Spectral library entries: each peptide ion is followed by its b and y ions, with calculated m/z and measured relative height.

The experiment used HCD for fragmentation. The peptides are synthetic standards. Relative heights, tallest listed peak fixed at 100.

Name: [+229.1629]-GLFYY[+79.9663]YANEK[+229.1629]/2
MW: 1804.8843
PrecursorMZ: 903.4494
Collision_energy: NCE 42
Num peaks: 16
287.192 100 b1
376.276 65 y1
400.276 95 b2
505.318 22 y2
547.344 82 b3
619.361 24 y3
690.398 23 y4
710.407 55 b4
853.462 18 y5
953.437 20 b5
1096.491 3 y6
1116.500 8 b6
1187.538 3 b7
1259.555 2 y7
1301.581 4 b8
1406.623 2 y8

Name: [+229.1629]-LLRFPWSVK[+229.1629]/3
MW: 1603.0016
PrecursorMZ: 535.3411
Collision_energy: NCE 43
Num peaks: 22
306.723 69 b3^2
343.254 51 b1
376.276 95 y1
380.258 4 b4^2
423.258 6 y5^2
428.784 5 b5^2
456.338 31 b2
475.344 41 y2
496.792 1 y6^2
521.824 4 b6^2
562.376 100 y3
565.340 10 b7^2
574.843 5 y7^2
612.439 7 b3
614.874 4 b8^2
631.385 6 y8^2
748.456 30 y4
845.508 27 y5
992.577 6 y6
1042.640 2 b6
1129.672 1 b7
1228.740 1 b8

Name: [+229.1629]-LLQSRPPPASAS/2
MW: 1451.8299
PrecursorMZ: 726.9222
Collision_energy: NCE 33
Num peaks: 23
106.050 1 y1
177.087 4 y2
264.119 2 y3
343.254 69 b1
432.209 11 y5
456.338 34 b2
462.795 4 b6^2
511.321 8 b7^2
529.262 30 y6
559.848 8 b8^2
584.397 28 b3
595.366 20 b9^2
626.314 100 y7
638.882 42 b10^2
671.429 10 b4
674.401 54 b11^2
782.416 3 y8
827.530 45 b5
869.448 13 y9
997.506 16 y10
1110.590 36 y11
1189.725 3 b9
1276.757 1 b10

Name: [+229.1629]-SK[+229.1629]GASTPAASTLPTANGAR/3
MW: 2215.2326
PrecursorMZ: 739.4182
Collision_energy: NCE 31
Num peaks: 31
175.119 10 y1
303.178 3 y3
317.202 2 b1
337.734 2 b2^2
343.683 11 y7^2
401.763 5 b4^2
445.279 13 b5^2
488.258 2 y5
495.803 52 b6^2
544.329 2 b7^2
579.848 31 b8^2
589.305 3 y6
613.828 8 y13^2
615.366 36 b9^2
658.882 27 b10^2
664.352 3 y14^2
686.358 100 y7
709.406 37 b11^2
765.948 33 b12^2
799.442 16 y8
889.551 3 b5
900.490 16 y9
957.538 2 b16^2
987.522 24 y10
990.598 16 b6
1058.559 16 y11
1129.596 8 y12
1226.649 35 y13
1229.725 3 b9
1327.696 4 y14
1530.889 3 b12

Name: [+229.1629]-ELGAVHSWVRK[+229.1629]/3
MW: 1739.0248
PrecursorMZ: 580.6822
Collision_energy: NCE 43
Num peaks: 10
359.213 48 b1
376.276 36 y1
418.745 5 b6^2
462.261 5 b7^2
472.297 18 b2
529.318 71 b3
600.355 100 b4
699.424 43 b5
904.557 6 y5
1041.615 5 y6